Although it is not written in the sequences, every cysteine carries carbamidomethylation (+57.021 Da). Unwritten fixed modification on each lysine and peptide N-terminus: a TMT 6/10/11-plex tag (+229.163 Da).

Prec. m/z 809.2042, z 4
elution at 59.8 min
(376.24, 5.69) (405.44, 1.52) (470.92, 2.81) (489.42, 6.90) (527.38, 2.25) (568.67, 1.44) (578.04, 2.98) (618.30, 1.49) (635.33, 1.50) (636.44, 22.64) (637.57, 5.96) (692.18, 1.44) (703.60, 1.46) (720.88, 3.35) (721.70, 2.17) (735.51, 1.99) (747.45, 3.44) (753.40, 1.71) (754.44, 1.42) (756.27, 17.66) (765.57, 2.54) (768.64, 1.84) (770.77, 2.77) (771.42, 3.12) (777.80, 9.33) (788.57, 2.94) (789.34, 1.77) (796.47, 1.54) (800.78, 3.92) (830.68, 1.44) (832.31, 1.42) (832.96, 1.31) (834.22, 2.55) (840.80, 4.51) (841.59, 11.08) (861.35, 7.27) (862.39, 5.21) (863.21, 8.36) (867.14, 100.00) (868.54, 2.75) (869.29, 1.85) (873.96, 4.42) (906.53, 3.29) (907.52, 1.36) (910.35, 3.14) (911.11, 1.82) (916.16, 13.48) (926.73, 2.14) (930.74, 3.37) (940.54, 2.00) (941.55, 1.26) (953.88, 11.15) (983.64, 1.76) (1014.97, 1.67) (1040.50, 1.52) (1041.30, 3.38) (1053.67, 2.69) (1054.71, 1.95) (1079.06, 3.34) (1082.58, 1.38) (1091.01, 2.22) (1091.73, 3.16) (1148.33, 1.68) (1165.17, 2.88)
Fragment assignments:
  376.24 y1
  636.44 y3
  637.57 y3 isotope
  756.27 b6
  788.57 b14^2
  867.14 b25^3
  906.53 y6
  907.52 y6 isotope
  930.74 b17^2
  1053.67 b9
  1054.71 b9 isotope
  1091.01 y19^2
First choice: VPAATSAIITNDGIGINPAQTAGNVFLK plus a sodium ion in place of a proton (+21.982 Da), site not determined
Assignment confidence: about even, 40%
Not ruled out: none close

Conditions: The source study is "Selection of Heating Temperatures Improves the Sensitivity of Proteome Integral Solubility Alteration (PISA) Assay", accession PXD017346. Species of origin: Homo sapiens. Lysates reduced (TCEP), alkylated (iodoacetamide), SP3 on-bead Lys-C/trypsin digestion, TMT labelling, pooling, high-pH reversed-phase fractionation into 24 fractions; LC-MS/MS with FAIMS on Orbitrap Fusion. Recorded for this sample: material: cell line lysate. The proteins underwent trypsin digestion. Measured on Orbitrap Fusion (CID). Fragment tolerance: 0.5 m/z.